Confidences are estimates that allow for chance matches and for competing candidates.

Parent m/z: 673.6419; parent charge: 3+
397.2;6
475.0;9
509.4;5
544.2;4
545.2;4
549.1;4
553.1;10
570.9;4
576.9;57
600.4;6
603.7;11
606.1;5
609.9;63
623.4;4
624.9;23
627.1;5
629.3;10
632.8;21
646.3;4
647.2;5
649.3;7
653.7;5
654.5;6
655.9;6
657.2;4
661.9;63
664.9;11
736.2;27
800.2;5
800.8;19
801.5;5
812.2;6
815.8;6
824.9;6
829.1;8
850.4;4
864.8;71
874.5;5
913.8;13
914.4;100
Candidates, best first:
* (+229.16)-S(+79.97)PPK(+229.16)S(+79.97)PEEEGAVSS, probability 0.98
Calculated monoisotopic mass: 2017.9052 Da
Taxon: Homo sapiens
Precursor neutral mass: 2017.904 Da
What each peak is:
914.4: b12++
864.8: b11++ or b12-H3PO4++
736.2: b8++
800.8: b9++
475.0: b4++
397.2: b1
509.4: b5-H3PO4++
549.1: y6

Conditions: Source species: Homo sapiens. Sample details: material: liver biopsy; clinical group: chronic hepatitis C virus infection; treatment: before and after direct-acting antiviral therapy mixed in TMT plex. Instrument | Orbitrap Fusion. Fragment tolerance: 0.5 m/z.